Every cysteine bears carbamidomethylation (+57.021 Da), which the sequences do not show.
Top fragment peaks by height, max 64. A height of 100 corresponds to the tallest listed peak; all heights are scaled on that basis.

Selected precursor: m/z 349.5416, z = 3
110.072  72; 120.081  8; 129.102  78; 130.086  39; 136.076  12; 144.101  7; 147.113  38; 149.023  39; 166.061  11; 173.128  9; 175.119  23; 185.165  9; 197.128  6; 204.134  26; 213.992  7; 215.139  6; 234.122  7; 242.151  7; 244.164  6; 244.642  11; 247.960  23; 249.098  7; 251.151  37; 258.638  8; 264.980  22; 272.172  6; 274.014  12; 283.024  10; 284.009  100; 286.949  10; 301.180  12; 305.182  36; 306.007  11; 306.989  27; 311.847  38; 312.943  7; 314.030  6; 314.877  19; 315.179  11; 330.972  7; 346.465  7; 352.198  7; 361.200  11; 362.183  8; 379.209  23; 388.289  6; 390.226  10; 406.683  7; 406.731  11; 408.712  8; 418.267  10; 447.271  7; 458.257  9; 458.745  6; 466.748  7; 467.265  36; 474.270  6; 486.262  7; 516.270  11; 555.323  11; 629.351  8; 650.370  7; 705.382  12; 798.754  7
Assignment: LHQLHITGK
Probability: 99%
Other contenders: none close
Mods: none | Monoisotopic mass: 1045.6033 Da | Error: -0.3 ppm | Matched intensity: 48% | Bonds covered: 8 of 8 | Source protein: Sterol regulatory element-binding protein 2 (SREBF2, Q12772) | Protein positions: 673-681 | Stretches of unproven order: none
Peak labels:
- immonium H, 110.072
- y1-H2O, 129.102
- y1-NH3, 130.086
- y1, 147.113
- y2, 204.134
- b2, 251.151
- y3, 305.182
- y8 3+, 311.847
- b5 2+, 315.179
- int HIT, 352.198
- b3-H2O, 361.200
- b3-NH3, 362.183
- b3, 379.209
- y7-NH3 2+, 390.226
- y4, 418.267
- y8-H2O 2+, 458.257
- y8 2+, 467.265
- int HQLH, 516.270
- y5, 555.323
- b5, 629.351

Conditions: Sample origin: Homo sapiens. Digestion: trypsin. Ion dissociation was performed by HCD.